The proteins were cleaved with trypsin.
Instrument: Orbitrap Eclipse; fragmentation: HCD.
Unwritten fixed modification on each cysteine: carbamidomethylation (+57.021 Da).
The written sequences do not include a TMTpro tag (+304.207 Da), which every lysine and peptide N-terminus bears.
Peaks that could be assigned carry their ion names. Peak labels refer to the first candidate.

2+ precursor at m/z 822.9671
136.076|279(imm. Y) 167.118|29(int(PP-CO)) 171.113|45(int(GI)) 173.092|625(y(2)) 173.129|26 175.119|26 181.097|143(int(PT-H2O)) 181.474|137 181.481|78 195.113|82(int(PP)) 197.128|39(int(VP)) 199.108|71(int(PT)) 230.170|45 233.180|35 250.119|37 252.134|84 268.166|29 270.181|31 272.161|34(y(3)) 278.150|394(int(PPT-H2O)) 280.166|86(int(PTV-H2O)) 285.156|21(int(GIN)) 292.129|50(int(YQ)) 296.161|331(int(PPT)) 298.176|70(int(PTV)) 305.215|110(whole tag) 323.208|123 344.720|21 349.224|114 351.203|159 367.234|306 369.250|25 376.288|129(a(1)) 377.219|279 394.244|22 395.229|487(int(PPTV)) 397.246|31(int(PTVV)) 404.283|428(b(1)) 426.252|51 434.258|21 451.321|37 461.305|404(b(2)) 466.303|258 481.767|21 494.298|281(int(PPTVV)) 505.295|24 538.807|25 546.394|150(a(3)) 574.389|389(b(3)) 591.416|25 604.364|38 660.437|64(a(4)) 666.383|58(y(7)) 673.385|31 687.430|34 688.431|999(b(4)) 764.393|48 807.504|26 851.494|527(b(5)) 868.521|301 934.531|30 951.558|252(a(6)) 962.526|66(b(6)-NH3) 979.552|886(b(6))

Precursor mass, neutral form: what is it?
Neutral mass = 2 × (m/z − 1.00728) = 1643.920 Da.

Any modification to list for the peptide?
Nope.

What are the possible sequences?
1) VGINYQPPTVVPG [secure]

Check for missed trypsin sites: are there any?
None.

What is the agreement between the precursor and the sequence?
m/z calculated: 822.9677. Resulting error: -0.7 ppm.

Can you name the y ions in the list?
y2, y3 and y7.

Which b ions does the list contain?
b1, b2, b3, b4, b5 and b6.